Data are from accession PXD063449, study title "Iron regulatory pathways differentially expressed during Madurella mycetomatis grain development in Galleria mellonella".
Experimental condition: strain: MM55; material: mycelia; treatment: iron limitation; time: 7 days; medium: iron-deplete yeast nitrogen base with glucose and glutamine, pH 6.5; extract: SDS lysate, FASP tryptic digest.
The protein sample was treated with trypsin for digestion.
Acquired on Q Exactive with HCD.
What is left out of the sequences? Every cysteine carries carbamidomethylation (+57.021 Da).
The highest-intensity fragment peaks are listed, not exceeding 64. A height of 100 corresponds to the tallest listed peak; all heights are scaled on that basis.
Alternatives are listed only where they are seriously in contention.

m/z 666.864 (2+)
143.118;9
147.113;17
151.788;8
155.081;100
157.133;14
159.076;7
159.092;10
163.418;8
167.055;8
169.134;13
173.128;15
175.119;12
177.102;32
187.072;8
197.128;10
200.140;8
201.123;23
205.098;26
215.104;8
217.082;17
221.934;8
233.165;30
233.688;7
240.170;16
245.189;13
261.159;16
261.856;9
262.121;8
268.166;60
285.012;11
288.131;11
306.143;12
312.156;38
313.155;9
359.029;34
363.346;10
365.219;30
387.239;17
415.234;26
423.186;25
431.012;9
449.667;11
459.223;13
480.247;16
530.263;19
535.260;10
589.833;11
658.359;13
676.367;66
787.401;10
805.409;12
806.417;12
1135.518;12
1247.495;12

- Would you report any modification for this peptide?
  The answer is no.

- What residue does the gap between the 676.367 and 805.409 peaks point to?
  The residue mass of glutamate (E) is 129.043, which matches the gap of 129.042.

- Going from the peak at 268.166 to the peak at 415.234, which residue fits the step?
  The residue mass of phenylalanine (F) is 147.068, which matches the gap of 147.068.

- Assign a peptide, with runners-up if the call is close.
  PGLFLEPVDFAK
Posterior probability: 99%

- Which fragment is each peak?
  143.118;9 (n/a)
147.113;17 (y1)
151.788;8 (n/a)
155.081;100 (b2)
157.133;14 (n/a)
159.076;7 (n/a)
159.092;10 (n/a)
163.418;8 (n/a)
167.055;8 (n/a)
169.134;13 (int PV-CO)
173.128;15 (n/a)
175.119;12 (n/a)
177.102;32 (n/a)
187.072;8 (n/a)
197.128;10 (int PV)
200.140;8 (y2-H2O)
201.123;23 (y2-NH3)
205.098;26 (n/a)
215.104;8 (int VD)
217.082;17 (n/a)
221.934;8 (n/a)
233.165;30 (int LF-CO)
233.688;7 (n/a)
240.170;16 (a3)
245.189;13 (n/a)
261.159;16 (int LF)
261.856;9 (n/a)
262.121;8 (n/a)
268.166;60 (b3)
285.012;11 (n/a)
288.131;11 (n/a)
306.143;12 (n/a)
312.156;38 (int PVD)
313.155;9 (n/a)
359.029;34 (n/a)
363.346;10 (n/a)
365.219;30 (y3)
387.239;17 (a4)
415.234;26 (b4)
423.186;25 (n/a)
431.012;9 (n/a)
449.667;11 (n/a)
459.223;13 (int PVDF)
480.247;16 (y4)
530.263;19 (int PVDFA)
535.260;10 (n/a)
589.833;11 (n/a)
658.359;13 (n/a)
676.367;66 (y6)
787.401;10 (y7-H2O)
805.409;12 (y7)
806.417;12 (y7 isotope)
1135.518;12 (n/a)
1247.495;12 (n/a)

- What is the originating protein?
  Pyruvate carboxylase (MMYC01_202948, A0A175WCZ7), residues 987 to 998.